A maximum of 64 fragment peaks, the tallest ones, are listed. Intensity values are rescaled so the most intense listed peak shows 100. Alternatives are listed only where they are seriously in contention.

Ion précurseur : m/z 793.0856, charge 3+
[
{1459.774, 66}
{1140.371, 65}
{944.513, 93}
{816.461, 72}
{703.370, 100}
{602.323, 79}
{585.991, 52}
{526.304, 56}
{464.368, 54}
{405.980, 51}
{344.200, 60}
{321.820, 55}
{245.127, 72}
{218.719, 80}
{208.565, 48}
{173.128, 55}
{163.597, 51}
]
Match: SLPFVSDVIPSYQGAITLEAGGR 60%
Annotated peaks: 245.127 [y5(2+)], 602.323 [y6], 703.370 [y7], 816.461 [y8], 944.513 [y10], 526.304 [b5-H2O], 173.128 [a2]

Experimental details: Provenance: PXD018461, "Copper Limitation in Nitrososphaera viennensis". This one is from Nitrososphaera viennensis EN76. The proteins had been digested by trypsin. The experiment used Q Exactive Plus as its mass spectrometer. Fragment m/z values are singly charged equivalents where a charge could be assigned, and as recorded otherwise.